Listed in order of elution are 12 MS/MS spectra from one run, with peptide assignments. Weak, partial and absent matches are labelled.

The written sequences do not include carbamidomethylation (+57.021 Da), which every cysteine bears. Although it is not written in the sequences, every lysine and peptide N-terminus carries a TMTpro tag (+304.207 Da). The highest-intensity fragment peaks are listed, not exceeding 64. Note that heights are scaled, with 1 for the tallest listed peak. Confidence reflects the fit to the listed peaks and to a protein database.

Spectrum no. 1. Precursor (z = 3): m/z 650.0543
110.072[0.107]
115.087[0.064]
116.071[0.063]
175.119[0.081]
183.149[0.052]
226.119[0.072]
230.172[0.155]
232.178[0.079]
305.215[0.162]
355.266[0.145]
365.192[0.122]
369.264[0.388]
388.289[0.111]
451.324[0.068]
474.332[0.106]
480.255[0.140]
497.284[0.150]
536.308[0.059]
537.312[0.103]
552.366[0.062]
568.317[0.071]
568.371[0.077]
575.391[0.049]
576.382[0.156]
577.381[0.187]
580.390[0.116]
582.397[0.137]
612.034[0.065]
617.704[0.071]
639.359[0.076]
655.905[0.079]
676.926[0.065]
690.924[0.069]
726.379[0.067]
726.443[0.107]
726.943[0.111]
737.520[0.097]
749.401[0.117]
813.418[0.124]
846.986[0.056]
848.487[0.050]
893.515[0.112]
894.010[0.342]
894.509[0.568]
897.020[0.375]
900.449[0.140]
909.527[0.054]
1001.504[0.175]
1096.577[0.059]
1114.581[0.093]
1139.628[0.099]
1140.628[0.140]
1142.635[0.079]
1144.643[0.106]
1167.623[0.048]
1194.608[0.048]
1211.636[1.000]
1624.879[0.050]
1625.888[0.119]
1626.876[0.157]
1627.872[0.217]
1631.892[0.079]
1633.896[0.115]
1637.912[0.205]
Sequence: KPLTSSSAAPQRP
Assignment confidence: very high, 99%
Protein's organism: Homo sapiens | Order not fixed by the main ion series: P10-R12
Peak identities: 1211.636 is y12 | 369.264 is b1++ | 1001.504 is y10 | 305.215 is intact tag | 497.284 is y4 | 480.255 is y4-NH3 | 900.449 is y9 | 813.418 is y8 | 726.943 is b9++ iso1 | 726.443 is b9++ | 474.332 is b3++ | 737.520 is b1 | 1114.581 is y11 | 568.371 is b5++ | 639.359 is y6 | 568.317 is y5 | 690.924 is b8++ | 726.379 is y7 | 116.071 is y1 | 1096.577 is y11-H2O | 1194.608 is y12-NH3

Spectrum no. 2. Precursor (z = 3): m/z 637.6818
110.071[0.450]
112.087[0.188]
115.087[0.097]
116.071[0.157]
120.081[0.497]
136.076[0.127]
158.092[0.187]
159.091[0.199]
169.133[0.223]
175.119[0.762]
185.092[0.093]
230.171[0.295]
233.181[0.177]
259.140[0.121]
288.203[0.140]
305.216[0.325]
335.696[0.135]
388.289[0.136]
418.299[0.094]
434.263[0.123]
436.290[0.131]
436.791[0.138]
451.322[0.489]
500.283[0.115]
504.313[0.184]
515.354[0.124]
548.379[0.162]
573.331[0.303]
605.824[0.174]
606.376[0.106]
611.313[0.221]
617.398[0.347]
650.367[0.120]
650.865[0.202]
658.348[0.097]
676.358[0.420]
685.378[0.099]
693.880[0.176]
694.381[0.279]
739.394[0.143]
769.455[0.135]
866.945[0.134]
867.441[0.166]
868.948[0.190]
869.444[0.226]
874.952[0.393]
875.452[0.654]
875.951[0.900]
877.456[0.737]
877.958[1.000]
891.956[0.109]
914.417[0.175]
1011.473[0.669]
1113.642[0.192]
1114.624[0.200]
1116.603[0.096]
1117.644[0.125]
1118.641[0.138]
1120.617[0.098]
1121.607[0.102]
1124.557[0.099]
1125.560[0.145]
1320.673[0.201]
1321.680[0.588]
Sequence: ERPVLPSSESFTTR isolated at M+1
Assignment confidence: very high, 99%
Protein's organism: Homo sapiens | Order not fixed by the main ion series: E1-R2, P3-V4, S7-E9, F11-T13
Peak identities: 175.119 is y1 | 1011.473 is y9 | 1321.680 is y12 iso1 | 120.081 is imm F | 305.216 is intact tag | 573.331 is b2-NH3 | 694.381 is b10++ iso1 | 611.313 is y5 | 650.865 is b9++ iso1 | 1320.673 is y12 | 112.087 is imm R-NH3 | 158.092 is y1-NH3 | 693.880 is b10++ | 914.417 is y8 | 1125.560 is y10 iso1 | 335.696 is b3-NH3++ | 769.455 is b4-NH3 | 259.140 is y2-NH3 | 650.367 is b9++ | 1124.557 is y10

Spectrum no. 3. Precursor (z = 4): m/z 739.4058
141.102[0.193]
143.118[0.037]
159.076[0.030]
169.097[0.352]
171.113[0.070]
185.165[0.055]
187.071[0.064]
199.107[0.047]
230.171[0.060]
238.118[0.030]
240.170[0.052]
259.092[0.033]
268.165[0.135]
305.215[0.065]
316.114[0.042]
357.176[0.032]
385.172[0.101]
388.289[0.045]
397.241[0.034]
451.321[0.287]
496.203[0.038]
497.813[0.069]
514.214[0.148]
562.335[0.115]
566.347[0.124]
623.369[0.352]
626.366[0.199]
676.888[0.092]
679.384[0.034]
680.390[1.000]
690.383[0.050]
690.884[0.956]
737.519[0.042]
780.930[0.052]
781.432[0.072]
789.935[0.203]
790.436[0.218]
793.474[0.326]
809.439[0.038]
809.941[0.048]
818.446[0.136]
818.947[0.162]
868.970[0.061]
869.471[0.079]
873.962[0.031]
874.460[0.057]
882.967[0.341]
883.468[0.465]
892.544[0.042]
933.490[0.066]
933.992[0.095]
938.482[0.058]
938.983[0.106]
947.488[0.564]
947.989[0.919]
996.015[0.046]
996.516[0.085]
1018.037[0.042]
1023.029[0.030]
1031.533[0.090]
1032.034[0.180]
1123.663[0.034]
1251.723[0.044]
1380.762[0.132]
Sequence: KQEEQEPTGEEPAVLGGDK isolated at M+1
Assignment confidence: very high, 99%
Protein's organism: Homo sapiens | Order not fixed by the main ion series: Q2-E3, P7-T8
Peak identities: 680.390 is y4 | 690.884 is b6++ | 947.989 is b11++ iso1 | 947.488 is b11++ | 883.468 is b10++ iso1 | 623.369 is y3 | 169.097 is PA internal | 882.967 is b10++ | 793.474 is y5 | 451.321 is y1 | 790.436 is b8++ iso1 | 789.935 is b8++ | 626.366 is b5++ | 141.102 is PA-CO internal | 1032.034 is b13++ iso1 | 818.947 is b9++ iso1 | 514.214 is PTGEE internal | 818.446 is b9++ | 268.165 is PAV internal | 1380.762 is b6 | 566.347 is y2 | 562.335 is b4++ | 938.983 is b11-NH3++ | 385.172 is EPTG internal | 1031.533 is b13++ | 996.516 is b12++ iso1 | 781.432 is b8-H2O++ iso1 | 171.113 is AV internal | 497.813 is b3++ | 305.215 is intact tag | 187.071 is GE internal | 938.482 is b11-H2O++ | 874.460 is b10-NH3++ | 780.930 is b8-H2O++ | 809.941 is b9-H2O++ iso1 | 199.107 is PT internal | 996.015 is b12++ | 1251.723 is b5 | 892.544 is y6 | 316.114 is GEE internal | 737.519 is b1 | 809.439 is b9-H2O++ | 143.118 is AV-CO internal | 397.241 is y5++ | 1123.663 is b4 | 259.092 is EE internal | 873.962 is b10-H2O++ | 1023.029 is b13-NH3++ | 159.076 is TG internal

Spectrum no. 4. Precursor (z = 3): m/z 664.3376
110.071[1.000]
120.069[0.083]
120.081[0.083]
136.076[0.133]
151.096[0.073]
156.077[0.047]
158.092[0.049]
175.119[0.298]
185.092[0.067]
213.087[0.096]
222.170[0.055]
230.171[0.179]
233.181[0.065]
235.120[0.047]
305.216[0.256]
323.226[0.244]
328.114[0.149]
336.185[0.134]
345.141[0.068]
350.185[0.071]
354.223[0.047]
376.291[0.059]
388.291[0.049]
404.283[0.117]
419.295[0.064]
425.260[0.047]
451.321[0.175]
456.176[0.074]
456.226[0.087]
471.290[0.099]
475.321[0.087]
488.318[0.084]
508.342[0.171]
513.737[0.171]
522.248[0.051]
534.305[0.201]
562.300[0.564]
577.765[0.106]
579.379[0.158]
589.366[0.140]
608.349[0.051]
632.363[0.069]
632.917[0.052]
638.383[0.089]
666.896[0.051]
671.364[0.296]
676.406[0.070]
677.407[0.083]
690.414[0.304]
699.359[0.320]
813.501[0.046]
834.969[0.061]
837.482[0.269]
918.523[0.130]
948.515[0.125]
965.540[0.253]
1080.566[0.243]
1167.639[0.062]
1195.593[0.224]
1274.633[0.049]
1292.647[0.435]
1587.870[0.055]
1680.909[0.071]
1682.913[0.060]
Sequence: PCHPDDQFTTSILR
Assignment confidence: very high, 99%
Protein's organism: Homo sapiens | Order not fixed by the main ion series: P1-C2, S11-L13
Peak identities: 110.071 is imm H | 562.300 is b2 | 1292.647 is y11 | 699.359 is b3 | 690.414 is y6 | 175.119 is y1 | 671.364 is a3 | 837.482 is y7 | 305.216 is intact tag | 965.540 is y8 | 1080.566 is y9 | 1195.593 is y10 | 534.305 is a2 | 513.737 is b6++ | 328.114 is PDD internal | 589.366 is y5 | 948.515 is y8-NH3 | 577.765 is b7++ | 471.290 is y4-NH3 | 213.087 is PD internal | 456.226 is b5++ | 488.318 is y4 | 120.081 is imm F | 456.176 is PDDQ internal | 350.185 is b3++ | 185.092 is PD-CO internal | 1274.633 is y11-H2O | 158.092 is y1-NH3 | 235.120 is HP internal

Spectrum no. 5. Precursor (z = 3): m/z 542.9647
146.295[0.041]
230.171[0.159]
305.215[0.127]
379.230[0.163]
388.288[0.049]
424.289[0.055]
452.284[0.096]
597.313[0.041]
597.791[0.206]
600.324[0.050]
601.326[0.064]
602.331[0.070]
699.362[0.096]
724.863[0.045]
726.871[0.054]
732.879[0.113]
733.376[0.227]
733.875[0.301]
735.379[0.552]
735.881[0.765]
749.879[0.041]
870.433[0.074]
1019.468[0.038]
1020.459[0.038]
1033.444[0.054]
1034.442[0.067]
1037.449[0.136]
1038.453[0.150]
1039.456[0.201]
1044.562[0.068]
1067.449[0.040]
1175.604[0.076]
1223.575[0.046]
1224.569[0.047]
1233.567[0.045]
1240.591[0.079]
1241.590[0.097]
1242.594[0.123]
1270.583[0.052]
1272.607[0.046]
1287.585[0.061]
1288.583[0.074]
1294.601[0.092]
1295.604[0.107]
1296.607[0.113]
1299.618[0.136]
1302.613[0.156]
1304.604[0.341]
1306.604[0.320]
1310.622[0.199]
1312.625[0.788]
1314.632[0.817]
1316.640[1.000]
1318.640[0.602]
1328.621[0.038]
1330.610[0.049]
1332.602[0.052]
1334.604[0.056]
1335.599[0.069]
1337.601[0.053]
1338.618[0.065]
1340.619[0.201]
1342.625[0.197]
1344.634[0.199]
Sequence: no peptide assigned

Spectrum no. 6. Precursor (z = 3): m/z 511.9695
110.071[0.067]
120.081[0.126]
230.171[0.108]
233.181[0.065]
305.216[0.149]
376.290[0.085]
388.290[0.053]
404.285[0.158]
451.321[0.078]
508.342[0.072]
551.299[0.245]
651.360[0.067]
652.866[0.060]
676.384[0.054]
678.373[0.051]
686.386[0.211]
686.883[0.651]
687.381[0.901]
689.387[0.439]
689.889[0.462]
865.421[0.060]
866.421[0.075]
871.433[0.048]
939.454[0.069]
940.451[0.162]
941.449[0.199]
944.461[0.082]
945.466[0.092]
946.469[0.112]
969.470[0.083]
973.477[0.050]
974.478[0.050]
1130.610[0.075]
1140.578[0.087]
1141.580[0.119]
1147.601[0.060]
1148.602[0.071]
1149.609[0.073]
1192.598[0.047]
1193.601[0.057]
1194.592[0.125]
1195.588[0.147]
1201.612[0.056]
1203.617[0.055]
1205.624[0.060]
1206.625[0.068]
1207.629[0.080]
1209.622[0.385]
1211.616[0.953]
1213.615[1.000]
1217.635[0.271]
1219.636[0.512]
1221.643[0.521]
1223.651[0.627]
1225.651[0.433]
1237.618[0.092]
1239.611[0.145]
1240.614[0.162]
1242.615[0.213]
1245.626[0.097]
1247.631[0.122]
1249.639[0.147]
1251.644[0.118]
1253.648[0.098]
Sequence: no confident match

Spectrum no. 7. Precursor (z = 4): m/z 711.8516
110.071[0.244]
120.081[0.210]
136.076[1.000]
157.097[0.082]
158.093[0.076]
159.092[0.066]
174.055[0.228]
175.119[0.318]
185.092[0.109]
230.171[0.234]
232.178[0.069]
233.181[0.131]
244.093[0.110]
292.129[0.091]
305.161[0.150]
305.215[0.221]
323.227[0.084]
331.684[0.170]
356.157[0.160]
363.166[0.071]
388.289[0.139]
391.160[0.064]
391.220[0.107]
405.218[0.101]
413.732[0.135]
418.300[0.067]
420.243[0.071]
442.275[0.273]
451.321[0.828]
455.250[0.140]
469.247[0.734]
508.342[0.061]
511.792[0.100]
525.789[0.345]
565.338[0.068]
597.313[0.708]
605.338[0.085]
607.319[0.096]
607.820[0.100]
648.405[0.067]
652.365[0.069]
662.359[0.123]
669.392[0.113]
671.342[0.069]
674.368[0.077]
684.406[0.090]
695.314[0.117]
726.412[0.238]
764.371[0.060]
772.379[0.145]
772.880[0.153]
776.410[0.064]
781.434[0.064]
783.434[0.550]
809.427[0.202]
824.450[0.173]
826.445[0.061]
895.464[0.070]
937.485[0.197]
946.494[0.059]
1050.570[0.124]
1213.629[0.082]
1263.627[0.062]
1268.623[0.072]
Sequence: HYGFQLYQSDPSGNYGGW(diox)K
Assignment confidence: high, 90%
Protein's organism: Homo sapiens | Order not fixed by the main ion series: Q8-D10, P11-N14
Peak identities: 136.076 is imm Y | 451.321 is y1 | 469.247 is b5++ | 783.434 is y4 | 525.789 is b6++ | 442.275 is b1 | 110.071 is imm H | 726.412 is y3 | 305.215 is intact tag | 120.081 is imm F | 809.427 is b4 | 937.485 is b5 | 331.684 is b3++ | 356.157 is PSGN internal | 772.880 is b10++ iso1 | 772.379 is b10++ | 1050.570 is b6 | 662.359 is b3 | 669.392 is y2 | 185.092 is PS internal | 405.218 is b4++ | 607.820 is b7++ iso1 | 607.319 is b7++ | 292.129 is YQ internal | 605.338 is b2 | 157.097 is PS-CO internal | 1213.629 is b7 | 652.365 is y2-NH3 | 159.092 is imm W | 781.434 is a4 | 946.494 is y5

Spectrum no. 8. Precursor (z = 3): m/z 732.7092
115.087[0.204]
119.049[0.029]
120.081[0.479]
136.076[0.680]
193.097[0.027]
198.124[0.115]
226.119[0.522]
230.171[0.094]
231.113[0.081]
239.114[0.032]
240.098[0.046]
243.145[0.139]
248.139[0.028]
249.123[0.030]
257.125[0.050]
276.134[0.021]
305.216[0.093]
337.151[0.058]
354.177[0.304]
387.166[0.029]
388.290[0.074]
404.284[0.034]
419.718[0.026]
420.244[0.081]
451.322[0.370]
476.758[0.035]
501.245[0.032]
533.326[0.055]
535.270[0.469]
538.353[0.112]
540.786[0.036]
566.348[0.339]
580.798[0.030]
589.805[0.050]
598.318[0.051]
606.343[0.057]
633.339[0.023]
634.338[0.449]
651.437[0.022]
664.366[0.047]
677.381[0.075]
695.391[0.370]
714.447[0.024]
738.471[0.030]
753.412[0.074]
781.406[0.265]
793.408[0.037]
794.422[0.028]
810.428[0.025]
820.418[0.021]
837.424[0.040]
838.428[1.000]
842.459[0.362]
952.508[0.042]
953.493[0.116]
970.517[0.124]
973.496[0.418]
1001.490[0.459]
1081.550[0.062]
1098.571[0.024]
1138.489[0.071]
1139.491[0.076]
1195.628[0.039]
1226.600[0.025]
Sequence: DDVFGYPQQFEDK
Assignment confidence: very high, 99%
Protein's organism: Homo sapiens | Order not fixed by the main ion series: none
Peak identities: 838.428 is b5 | 136.076 is imm Y | 226.119 is PQ internal | 120.081 is imm F | 535.270 is b2 | 1001.490 is b6 | 634.338 is b3 | 973.496 is a6 | 695.391 is y3 | 451.322 is y1 | 842.459 is y4 | 566.348 is y2 | 354.177 is PQQ internal | 781.406 is b4 | 970.517 is y5 | 953.493 is y5-NH3 | 198.124 is PQ-CO internal | 305.216 is intact tag | 420.244 is b1 | 677.381 is y3-H2O | 753.412 is a4 | 1081.550 is y6-NH3 | 606.343 is a3 | 598.318 is y7++ | 257.125 is QQ internal | 589.805 is y7-NH3++ | 952.508 is y5-H2O | 1195.628 is y7 | 540.786 is y6-H2O++ | 476.758 is y5-H2O++ | 501.245 is PQQF internal | 248.139 is QF-CO internal | 810.428 is a5 | 1226.600 is b8 | 1098.571 is y6 | 820.418 is b5-H2O | 276.134 is QF internal

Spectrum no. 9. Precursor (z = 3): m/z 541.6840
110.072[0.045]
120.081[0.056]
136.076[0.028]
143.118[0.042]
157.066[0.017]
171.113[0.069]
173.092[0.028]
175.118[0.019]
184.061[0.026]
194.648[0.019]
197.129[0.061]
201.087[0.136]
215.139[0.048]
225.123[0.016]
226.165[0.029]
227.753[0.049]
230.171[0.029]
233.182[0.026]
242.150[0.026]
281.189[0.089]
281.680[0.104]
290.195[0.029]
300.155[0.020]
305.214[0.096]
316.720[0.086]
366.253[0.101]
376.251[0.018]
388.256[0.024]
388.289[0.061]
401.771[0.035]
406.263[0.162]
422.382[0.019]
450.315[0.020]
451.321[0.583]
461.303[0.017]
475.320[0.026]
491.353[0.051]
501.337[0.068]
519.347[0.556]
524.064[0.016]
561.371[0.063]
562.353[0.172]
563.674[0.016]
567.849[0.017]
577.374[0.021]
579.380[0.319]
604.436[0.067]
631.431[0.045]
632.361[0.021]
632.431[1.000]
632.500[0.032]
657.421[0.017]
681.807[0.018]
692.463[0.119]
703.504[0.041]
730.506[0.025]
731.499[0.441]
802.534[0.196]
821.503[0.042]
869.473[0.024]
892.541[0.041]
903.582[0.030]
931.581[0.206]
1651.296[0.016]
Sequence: TIIVAELQK
Assignment confidence: very high, 99%
Protein's organism: Homo sapiens | Order not fixed by the main ion series: none
Peak identities: 632.431 is b3 | 451.321 is y1 | 519.347 is b2 | 731.499 is b4 | 579.380 is y2 | 931.581 is b6 | 802.534 is b5 | 562.353 is y2-NH3 | 406.263 is b1 | 201.087 is AE internal | 692.463 is y3 | 281.680 is y2-NH3++ | 305.214 is intact tag | 171.113 is VA internal | 501.337 is b2-H2O | 604.436 is a3 | 561.371 is y2-H2O | 491.353 is a2 | 821.503 is y4 | 143.118 is VA-CO internal | 703.504 is a4 | 892.541 is y5 | 903.582 is a6 | 226.165 is y1++ | 290.195 is y2++ | 173.092 is AE-CO internal | 242.150 is LQ internal | 300.155 is VAE internal

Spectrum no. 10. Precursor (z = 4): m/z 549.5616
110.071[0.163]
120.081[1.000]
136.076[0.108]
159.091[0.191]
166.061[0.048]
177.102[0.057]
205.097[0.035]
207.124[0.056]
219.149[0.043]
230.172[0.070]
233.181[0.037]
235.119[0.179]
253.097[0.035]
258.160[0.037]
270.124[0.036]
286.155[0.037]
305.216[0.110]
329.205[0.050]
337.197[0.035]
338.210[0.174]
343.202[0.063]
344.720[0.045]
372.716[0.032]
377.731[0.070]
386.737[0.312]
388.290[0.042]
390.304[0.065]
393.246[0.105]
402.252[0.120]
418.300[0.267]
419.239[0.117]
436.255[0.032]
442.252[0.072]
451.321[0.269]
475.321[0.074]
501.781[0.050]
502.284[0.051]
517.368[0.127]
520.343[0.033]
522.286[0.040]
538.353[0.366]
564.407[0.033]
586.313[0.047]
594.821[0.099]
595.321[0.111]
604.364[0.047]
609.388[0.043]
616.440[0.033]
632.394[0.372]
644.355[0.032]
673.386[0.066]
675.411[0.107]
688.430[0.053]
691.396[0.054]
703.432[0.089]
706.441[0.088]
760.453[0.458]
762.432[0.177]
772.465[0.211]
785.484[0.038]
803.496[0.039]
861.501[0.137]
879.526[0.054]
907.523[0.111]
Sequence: LVDAGFVWTEPHSK isolated at M+1
Assignment confidence: very high, 99%
Protein's organism: Homo sapiens | Order not fixed by the main ion series: T9-E10
Peak identities: 120.081 is imm F | 760.453 is b5 | 632.394 is b3 | 538.353 is y2 | 386.737 is y4++ | 451.321 is y1 | 418.300 is b1 | 772.465 is y4 | 159.091 is imm W | 235.119 is PH internal | 338.210 is y3++ | 110.071 is imm H | 517.368 is b2 | 595.321 is y7++ iso1 | 907.523 is b6 | 305.216 is intact tag | 675.411 is y3 | 594.821 is y7++ | 703.432 is b4 | 442.252 is y5-H2O++ | 377.731 is y4-H2O++ | 390.304 is a1 | 177.102 is GF-CO internal | 207.124 is PH-CO internal | 879.526 is a6 | 502.284 is y6++ iso1 | 329.205 is y3-H2O++ | 501.781 is y6++ | 586.313 is y7-NH3++ | 286.155 is VW internal | 258.160 is y4+++ | 205.097 is GF internal | 520.343 is y2-H2O | 644.355 is y8++

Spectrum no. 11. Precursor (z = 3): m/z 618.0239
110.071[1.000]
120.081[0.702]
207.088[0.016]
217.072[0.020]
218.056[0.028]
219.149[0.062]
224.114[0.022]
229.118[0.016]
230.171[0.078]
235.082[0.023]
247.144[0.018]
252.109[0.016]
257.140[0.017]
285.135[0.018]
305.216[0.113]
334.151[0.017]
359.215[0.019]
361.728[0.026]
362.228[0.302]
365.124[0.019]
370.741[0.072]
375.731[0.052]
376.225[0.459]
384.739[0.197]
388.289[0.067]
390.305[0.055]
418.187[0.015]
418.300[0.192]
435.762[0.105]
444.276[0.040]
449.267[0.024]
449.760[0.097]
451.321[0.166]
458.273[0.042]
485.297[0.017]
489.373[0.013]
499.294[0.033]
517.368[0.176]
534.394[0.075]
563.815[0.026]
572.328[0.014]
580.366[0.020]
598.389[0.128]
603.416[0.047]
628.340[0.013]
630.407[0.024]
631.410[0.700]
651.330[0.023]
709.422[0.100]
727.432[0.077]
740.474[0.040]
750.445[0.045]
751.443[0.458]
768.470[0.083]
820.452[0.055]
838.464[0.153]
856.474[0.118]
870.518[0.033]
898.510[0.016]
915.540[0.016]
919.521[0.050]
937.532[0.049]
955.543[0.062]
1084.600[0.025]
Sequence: LVNHFVE(-h2o)EFK
Assignment confidence: low, 60%
Close rivals: LVNHFVEE(-h2o)FK, very low, 30%
Localization is not certain.
Protein's organism: Homo sapiens
Peak identities (first sequence): 110.071 is imm H | 120.081 is imm F | 631.410 is b3 | 376.225 is b4-NH3++ | 751.443 is b4-NH3 | 384.739 is b4++ | 418.300 is b1 | 517.368 is b2 | 451.321 is y1 | 838.464 is y4 | 598.389 is y2 | 305.216 is intact tag | 709.422 is y3-H2O | 449.760 is b5-NH3++ | 768.470 is b4 | 727.432 is y3 | 219.149 is FV-CO internal | 820.452 is y4-H2O | 390.305 is a1 | 375.731 is b4-H2O++ | 919.521 is y5-H2O | 937.532 is y5 | 603.416 is a3 | 458.273 is b5++ | 740.474 is a4 | 499.294 is b6-NH3++ | 1084.600 is y6 | 449.267 is b5-H2O++ | 224.114 is NH-CO internal | 285.135 is HF internal | 247.144 is FV internal | 257.140 is HF-CO internal | 252.109 is NH internal | 898.510 is b5-NH3 | 915.540 is b5 | 489.373 is a2

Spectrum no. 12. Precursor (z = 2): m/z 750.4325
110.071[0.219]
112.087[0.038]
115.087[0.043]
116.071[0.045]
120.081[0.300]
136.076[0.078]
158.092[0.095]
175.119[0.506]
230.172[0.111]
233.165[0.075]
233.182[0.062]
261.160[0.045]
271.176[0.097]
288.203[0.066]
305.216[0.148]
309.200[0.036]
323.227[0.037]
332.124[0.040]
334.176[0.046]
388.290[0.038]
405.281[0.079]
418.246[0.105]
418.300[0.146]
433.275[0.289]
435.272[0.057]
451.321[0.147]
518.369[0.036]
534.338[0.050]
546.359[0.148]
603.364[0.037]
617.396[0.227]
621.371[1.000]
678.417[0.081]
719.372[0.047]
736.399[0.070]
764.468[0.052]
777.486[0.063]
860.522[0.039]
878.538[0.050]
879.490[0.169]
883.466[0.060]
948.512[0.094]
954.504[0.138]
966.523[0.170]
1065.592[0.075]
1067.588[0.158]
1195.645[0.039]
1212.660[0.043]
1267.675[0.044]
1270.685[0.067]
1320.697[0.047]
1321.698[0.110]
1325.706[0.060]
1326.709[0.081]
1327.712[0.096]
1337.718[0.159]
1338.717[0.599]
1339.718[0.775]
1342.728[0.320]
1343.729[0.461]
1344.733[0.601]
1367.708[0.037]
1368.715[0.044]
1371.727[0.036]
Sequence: QLAFDSVFLR
Assignment confidence: very high, 99%
Protein's organism: Homo sapiens | Order not fixed by the main ion series: none
Peak identities: 621.371 is y5 | 175.119 is y1 | 120.081 is imm F | 433.275 is b1 | 617.396 is b3 | 966.523 is b6 | 879.490 is b5 | 1067.588 is y9 | 546.359 is b2 | 305.216 is intact tag | 954.504 is y8 | 418.246 is y3-NH3 | 271.176 is y2-NH3 | 158.092 is y1-NH3 | 948.512 is b6-H2O | 405.281 is a1 | 233.165 is FL-CO internal | 1065.592 is b7 | 736.399 is y6 | 288.203 is y2 | 883.466 is y7 | 435.272 is y3 | 764.468 is b4 | 534.338 is y4 | 719.372 is y6-NH3 | 334.176 is SVF internal | 261.160 is FL internal | 1212.660 is b8 | 112.087 is imm R-NH3 | 603.364 is y5-H2O

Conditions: Sample: Homo sapiens. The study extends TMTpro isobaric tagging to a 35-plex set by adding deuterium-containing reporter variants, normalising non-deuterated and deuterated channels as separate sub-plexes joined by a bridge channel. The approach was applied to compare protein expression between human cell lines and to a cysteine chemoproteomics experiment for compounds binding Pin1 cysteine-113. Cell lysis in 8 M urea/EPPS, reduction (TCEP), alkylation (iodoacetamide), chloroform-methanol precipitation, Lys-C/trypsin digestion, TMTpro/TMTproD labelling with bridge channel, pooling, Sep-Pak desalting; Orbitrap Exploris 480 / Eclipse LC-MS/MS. The protease used was trypsin. The data were collected using HCD fragmentation.